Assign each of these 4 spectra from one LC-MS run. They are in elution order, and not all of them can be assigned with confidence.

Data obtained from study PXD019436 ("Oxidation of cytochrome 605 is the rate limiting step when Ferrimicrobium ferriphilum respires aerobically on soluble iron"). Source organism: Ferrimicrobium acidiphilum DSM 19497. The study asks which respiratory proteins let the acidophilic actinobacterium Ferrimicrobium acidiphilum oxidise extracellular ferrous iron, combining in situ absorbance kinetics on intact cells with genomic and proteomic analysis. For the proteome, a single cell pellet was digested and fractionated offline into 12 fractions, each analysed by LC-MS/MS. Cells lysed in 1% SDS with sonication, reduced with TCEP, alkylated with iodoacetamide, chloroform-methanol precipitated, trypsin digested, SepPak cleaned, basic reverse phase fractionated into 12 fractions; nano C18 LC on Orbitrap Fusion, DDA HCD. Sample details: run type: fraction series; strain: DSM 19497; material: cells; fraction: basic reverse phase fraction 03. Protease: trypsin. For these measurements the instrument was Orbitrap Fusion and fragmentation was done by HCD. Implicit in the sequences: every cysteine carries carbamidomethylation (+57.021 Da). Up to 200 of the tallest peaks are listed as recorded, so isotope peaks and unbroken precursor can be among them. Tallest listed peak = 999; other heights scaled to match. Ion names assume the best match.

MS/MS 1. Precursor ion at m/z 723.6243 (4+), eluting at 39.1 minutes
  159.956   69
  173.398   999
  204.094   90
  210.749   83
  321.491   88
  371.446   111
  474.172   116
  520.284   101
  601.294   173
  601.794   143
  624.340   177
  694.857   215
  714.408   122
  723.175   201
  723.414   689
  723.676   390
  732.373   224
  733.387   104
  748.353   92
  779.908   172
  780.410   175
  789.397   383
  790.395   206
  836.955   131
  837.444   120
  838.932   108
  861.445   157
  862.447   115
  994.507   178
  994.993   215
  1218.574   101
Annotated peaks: 789.40 y7 | 732.37 y6 | 694.86 b13²⁺ | 790.40 y7 M+1 | 994.51 b20²⁺ | 780.41 b15²⁺ M+1 | 779.91 b15²⁺ | 1218.57 y12 | 520.28 b15³⁺
Hits:
1. RGCTGKPFSAIVNIGIGGSDLGPEMVTR selected as M+2: 60%

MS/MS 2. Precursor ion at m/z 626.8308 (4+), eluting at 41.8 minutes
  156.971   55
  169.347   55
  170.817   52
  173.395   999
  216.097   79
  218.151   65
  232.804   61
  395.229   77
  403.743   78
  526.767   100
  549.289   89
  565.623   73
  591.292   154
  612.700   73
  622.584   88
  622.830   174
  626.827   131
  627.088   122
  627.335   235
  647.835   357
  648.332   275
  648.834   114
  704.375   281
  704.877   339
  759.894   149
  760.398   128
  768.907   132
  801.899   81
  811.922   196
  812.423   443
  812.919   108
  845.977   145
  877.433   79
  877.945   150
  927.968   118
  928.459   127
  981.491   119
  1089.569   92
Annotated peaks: 647.84 y12²⁺ | 704.88 y13²⁺ M+1 | 704.38 y13²⁺ | 648.33 y12²⁺ M+1 | 811.92 y15²⁺ | 591.29 y11²⁺ | 759.89 y14-NH3²⁺ | 760.40 y14-NH3²⁺ M+1 | 981.49 y9 | 927.97 y17²⁺ | 648.83 y12²⁺ M+2 | 526.77 y10²⁺ | 549.29 b10²⁺ | 877.43 y16²⁺ | 218.15 y2
Hits:
1. PDKPLVTMSQLLEAGVHFGHQ(+0.98)AK: 75%

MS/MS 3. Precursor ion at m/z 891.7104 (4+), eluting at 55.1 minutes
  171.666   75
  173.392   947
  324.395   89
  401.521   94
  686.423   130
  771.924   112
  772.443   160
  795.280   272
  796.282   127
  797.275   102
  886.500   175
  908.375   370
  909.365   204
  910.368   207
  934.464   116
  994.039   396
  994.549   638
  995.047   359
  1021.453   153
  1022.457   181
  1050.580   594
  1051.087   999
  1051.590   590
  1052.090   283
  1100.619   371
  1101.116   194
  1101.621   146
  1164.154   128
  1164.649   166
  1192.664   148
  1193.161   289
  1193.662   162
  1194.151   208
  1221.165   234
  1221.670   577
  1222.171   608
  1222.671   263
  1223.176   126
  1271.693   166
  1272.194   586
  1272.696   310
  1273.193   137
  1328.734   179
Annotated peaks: 1051.09 y19²⁺ M+1 | 994.55 y18²⁺ M+1 | 1222.17 y23²⁺ M+2 | 1050.58 y19²⁺ | 1051.59 y19²⁺ M+2 | 1272.19 y24²⁺ M+1 | 1221.67 y23²⁺ M+1 | 994.04 y18²⁺ | 908.38 b8 | 995.05 y18²⁺ M+2 | 1272.70 y24²⁺ M+2 | 1193.16 y22²⁺ M+1 | 1052.09 y19²⁺ M+3 | 795.28 b7 | 1222.67 y23²⁺ M+3 | 1221.17 y23²⁺ | 1022.46 b9 M+1 | 1271.69 y24²⁺ | 1164.65 y21²⁺ M+1 | 1193.66 y22²⁺ M+2 | 1021.45 b9 | 1192.66 y22²⁺ | 1273.19 y24²⁺ M+3 | 686.42 y6 | 1164.15 y21²⁺ | 796.28 b7 M+1
Hits:
1. AMM(+15.99)QDMAILTGGQVISEEVGLKLENTTLDLLGR selected as M+1: 35%
2. AMMQDM(+15.99)AILTGGQVISEEVGLKLENTTLDLLGR selected as M+1: 30%
3. AM(+15.99)MQDMAILTGGQVISEEVGLKLENTTLDLLGR selected as M+1: 25%
Positional isomers that this scan does not fully resolve.

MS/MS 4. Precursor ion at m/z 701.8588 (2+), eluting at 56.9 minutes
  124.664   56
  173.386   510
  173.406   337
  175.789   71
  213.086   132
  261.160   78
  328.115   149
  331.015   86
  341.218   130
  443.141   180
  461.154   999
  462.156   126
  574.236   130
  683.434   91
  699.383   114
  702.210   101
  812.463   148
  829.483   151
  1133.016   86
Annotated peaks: 461.15 y4 | 443.14 y4-H2O | 829.48 b7 | 328.12 internal PDD | 812.46 b7-NH3 | 213.09 internal PD | 574.24 y5 | 341.22 internal LLN | 462.16 y4 M+1 | 699.38 b6-NH3 | 261.16 b2
Hits:
1. FLDLLNLLPDDD: 90%
Modified residues: none | Bond coverage: 3 of 11